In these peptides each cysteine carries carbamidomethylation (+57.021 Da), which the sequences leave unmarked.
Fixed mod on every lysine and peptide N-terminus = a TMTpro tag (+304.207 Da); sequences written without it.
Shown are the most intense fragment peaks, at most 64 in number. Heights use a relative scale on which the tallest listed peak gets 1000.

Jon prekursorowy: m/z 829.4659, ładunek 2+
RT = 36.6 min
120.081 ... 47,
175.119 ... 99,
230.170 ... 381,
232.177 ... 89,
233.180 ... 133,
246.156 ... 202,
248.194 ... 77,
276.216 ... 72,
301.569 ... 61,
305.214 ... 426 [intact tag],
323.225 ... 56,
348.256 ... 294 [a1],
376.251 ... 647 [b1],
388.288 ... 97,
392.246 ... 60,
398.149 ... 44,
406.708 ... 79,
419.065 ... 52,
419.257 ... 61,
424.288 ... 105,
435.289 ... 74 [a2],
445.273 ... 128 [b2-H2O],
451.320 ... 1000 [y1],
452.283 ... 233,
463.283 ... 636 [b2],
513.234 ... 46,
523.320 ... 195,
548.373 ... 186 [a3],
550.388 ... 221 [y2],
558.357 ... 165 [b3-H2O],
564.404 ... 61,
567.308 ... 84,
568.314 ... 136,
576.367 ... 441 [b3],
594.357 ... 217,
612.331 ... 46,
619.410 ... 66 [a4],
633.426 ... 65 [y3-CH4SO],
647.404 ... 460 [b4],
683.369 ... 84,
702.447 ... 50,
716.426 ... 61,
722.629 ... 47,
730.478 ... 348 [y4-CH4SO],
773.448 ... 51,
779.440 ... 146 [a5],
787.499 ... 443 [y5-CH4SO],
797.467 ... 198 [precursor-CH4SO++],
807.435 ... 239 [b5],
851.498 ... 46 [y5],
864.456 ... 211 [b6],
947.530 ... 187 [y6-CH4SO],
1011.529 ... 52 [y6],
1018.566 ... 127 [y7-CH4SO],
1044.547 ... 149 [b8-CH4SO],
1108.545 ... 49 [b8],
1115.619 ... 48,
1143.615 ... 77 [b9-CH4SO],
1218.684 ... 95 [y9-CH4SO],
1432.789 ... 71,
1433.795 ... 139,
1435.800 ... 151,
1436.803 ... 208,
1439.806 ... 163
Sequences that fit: {"ASLACGPM[+15.9949]VK": "99%"}
Explained intensity: 65% | Bonds covered: 8 of 9 | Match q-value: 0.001 | Order not fixed by the main ion series: P7-M8

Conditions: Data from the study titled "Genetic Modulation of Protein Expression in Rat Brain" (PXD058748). The sample was obtained from Rattus norvegicus. Conditions of this sample: material: whole brain. The peptides come from proteins digested with trypsin. The measurements used Orbitrap Fusion as the mass spectrometer and HCD for fragmentation.